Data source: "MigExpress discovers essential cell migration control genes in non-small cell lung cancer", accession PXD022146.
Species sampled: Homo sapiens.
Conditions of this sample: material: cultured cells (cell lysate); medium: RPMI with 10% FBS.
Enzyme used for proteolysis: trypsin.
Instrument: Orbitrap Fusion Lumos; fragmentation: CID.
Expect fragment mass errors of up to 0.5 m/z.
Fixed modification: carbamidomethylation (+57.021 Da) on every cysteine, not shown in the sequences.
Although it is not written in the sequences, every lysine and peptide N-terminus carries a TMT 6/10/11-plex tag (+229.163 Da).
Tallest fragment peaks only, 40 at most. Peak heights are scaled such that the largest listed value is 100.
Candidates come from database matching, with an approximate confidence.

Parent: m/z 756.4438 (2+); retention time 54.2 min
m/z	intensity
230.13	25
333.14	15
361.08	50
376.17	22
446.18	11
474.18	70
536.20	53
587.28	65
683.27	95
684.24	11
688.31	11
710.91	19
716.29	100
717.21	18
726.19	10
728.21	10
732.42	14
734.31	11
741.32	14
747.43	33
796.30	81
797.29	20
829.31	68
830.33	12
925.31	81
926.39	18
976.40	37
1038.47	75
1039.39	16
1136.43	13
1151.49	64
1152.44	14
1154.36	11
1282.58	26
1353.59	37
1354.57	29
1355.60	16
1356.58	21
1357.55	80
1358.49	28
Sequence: MLLELFCK (prob. 0.99)
Intensity explained: 75%
Bond coverage: 7 of 7
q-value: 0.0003
Protein match: Glutathione S-transferase omega-2 (GSTO2, Q9H4Y5)
Protein positions: 115-122
Organism: Homo sapiens
Neutral mass: 1510.873 Da
Residues whose order the peaks leave open: none
Fragment assignments: 716.29 = b4, 683.27 = y3, 796.30 = y4, 925.31 = y5, 1038.47 = y6, 474.18 = b2, 829.31 = b5, 587.28 = b3, 1151.49 = y7, 536.20 = y2, 361.08 = b1, 976.40 = b6, 747.43 = precursor-H2O(2+), 376.17 = y1, 797.29 = y4 iso1, 717.21 = b4 iso1, 926.39 = y5 iso1, 1039.39 = y6 iso1, 333.14 = a1, 1152.44 = y7 iso1, 1136.43 = b7, 830.33 = b5 iso1, 688.31 = a4, 684.24 = y3 iso1, 446.18 = a2